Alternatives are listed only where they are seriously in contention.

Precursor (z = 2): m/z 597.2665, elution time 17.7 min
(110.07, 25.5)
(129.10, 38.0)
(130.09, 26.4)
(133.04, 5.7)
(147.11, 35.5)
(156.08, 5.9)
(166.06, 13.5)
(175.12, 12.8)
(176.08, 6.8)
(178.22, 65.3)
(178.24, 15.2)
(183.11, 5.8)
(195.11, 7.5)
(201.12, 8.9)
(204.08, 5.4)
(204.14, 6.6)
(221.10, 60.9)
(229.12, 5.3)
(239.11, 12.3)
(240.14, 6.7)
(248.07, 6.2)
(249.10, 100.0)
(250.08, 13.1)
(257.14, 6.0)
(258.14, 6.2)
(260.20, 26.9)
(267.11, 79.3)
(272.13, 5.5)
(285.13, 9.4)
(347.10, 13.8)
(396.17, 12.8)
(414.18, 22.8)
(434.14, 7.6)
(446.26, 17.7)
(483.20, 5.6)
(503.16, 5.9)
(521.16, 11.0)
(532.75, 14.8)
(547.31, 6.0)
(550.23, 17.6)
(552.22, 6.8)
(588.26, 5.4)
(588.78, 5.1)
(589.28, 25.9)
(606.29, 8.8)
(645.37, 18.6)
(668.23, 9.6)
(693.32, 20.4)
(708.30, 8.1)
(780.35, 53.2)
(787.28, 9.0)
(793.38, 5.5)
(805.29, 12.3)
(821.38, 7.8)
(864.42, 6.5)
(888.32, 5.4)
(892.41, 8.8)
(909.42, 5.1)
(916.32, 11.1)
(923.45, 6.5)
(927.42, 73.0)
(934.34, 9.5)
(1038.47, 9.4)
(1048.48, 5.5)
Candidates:
1. EHFSSC(+57.02)GEIK, probability 0.99
Modifications: carbamidomethylation on C6
Chemical formula: C50H76N14O18S
Calculated mass: 1192.5183 Da
Intensity explained: 62%
Bonds covered: 9 of 9
Observed mass: 1192.518 Da
Ion assignments:
  147.11 y_1
  260.20 y_2
  446.26 y_4
  606.29 y_5
  693.32 y_6
  780.35 y_7
  927.42 y_8
  532.75 y_9 2+
  267.11 b_2
  414.18 b_3
  805.29 b_7
  934.34 b_8
  129.10 y_1-H2O
  130.09 y_1-NH3
  909.42 y_8-H2O
  249.10 b_2-H2O
  396.17 b_3-H2O
  483.20 b_4-H2O
  787.28 b_7-H2O
  916.32 b_8-H2O
  239.11 a_2
  588.26 precursor-H2O 2+
  248.07 int. SC(+57.02)
  257.14 int. HF-CO
  285.13 int. HF
  347.10 int. C(+57.02)GE
  434.14 int. SC(+57.02)GE
  110.07 H immonium
  133.04 C(cam) immonium

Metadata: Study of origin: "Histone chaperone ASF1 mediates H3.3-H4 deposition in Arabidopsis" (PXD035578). The specimen is from Arabidopsis thaliana. The enzyme used for digestion was trypsin. MS/MS fragmentation: HCD.